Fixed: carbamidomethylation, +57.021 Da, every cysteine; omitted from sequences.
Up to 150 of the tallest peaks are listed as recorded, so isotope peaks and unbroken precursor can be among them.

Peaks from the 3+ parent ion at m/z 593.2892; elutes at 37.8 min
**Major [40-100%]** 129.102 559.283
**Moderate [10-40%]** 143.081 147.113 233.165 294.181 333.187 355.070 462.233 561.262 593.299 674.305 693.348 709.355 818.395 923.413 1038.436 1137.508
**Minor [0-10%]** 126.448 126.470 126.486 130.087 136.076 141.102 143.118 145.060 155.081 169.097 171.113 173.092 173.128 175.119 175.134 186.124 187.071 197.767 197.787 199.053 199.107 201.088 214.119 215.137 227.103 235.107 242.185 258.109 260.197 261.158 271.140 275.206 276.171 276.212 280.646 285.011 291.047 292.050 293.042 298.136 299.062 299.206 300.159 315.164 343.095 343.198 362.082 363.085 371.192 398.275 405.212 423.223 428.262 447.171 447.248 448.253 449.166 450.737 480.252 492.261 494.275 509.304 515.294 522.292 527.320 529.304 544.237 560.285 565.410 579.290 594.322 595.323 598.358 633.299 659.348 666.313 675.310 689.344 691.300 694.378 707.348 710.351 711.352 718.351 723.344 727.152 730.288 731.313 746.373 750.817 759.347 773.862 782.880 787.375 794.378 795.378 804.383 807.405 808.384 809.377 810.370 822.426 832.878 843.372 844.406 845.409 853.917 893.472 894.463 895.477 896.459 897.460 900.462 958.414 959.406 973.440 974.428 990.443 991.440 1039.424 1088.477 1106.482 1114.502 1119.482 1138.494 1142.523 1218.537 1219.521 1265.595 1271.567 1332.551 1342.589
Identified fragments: 147.113 y1 +K, 294.181 y2 +F, 423.223 y3 +E, 522.292 y4 +V, 693.348 y6 +GN, 808.384 y7 +D, 923.413 y8 +D, 1038.436 y9 +D, 1137.508 y10 +V, 1265.595 y11 +K, 633.299 y11^2, 718.351 y13^2 +GL, 782.880 y14^2 +E, 818.395 y15^2 +A, 853.917 y16^2 +A, 143.081 b2 +AA, 214.119 b3 +A, 1142.523 b12, 129.102 y1-18, 130.087 y1-17, 276.171 y2-18, 405.212 y3-18, 1119.482 y10-18, 709.355 y13-18^2, 773.862 y14-18^2, 809.377 y15-18^2, 186.124 a3, 258.109 int AEG, 271.140 int GNV, 299.206 int GLK, 343.198 int KVD, 371.192 int AEGL, 398.275 int GLKV
Best candidate: AAAEGLKVDDDGNVEFK
Match confidence: 0.99
Modified residues: none
Calculated monoisotopic mass: 1776.8530 Da
Mass error: -4.1 ppm
Matched intensity: 37%
Cleavages seen: 15 of 16
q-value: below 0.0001
Likely interfering peptide: IFGKNEDEGLDPEASR [z=3] - 175.119 y1, 261.158 b2, 333.187 y3, 462.233 y4, 559.283 y5, 674.305 y6, 804.383 b7, 1088.477 y10

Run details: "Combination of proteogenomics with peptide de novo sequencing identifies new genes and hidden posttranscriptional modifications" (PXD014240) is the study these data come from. The sample analysed here came from Sordaria macrospora. The sample: strain: R19027 (wild type); genotype: wild type; genome: PRJNA391581; material: mycelium; time: 7 days; medium: BMM liquid medium; method: trypsin digestion, pH 8. The digest was prepared with trypsin.